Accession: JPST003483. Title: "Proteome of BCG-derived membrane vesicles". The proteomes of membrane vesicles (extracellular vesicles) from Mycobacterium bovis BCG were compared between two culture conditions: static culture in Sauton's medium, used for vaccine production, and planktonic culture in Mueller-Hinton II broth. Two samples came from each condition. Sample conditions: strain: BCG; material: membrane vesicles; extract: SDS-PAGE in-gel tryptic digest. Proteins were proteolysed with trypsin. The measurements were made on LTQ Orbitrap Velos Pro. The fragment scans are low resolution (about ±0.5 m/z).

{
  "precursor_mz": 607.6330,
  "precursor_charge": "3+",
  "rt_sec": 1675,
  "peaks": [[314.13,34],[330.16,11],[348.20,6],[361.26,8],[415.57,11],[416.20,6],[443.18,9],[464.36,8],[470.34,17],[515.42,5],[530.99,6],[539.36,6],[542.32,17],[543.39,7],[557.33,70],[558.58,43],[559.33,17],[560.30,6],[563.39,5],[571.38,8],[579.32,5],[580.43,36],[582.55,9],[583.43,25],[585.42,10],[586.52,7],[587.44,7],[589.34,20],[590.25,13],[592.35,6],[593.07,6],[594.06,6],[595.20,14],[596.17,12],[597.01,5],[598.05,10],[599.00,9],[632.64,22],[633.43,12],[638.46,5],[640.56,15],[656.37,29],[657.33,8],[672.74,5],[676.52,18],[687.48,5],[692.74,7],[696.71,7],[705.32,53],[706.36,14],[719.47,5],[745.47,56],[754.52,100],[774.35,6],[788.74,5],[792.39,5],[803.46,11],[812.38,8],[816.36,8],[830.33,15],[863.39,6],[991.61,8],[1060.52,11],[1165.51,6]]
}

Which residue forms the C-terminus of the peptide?
It is threonine (T).

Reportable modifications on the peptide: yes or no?
Yes, the peptide carries propionamide on C10.

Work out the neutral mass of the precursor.
1819.877 Da, the result of (m/z minus 1.00728) times 3.

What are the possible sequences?
LGEELYSAQC(pam)VSRPPT
Confidence: 0.90

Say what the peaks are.
- 754.52: b13++
- 557.33: y5
- 745.47: b13-H2O++
- 705.32: b6
- 558.58: y10++
- 314.13: y3
- 656.37: y6
- 583.43: b10++
- 676.52: b12++
- 542.32: b5
- 470.34: y4
- 640.56: y11++
- 830.33: y7
- 706.36: b6 isotope
- 812.38: y7-H2O
- 657.33: y6 isotope
- 991.61: b9
- 543.39: b5 isotope
- 774.35: b7-H2O
- 539.36: y5-H2O
- 1165.51: b10
- 863.39: b8
- 515.42: y9++
- 792.39: b7
- 638.46: y6-H2O

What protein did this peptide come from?
Bacterioferritin BfrA (bfr, P9WPQ9), residues 144 to 159.

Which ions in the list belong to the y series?
y3, y4, y5, y6, y7, y9, y10 and y11.

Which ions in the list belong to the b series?
b5, b6, b7, b8, b9, b10, b12 and b13.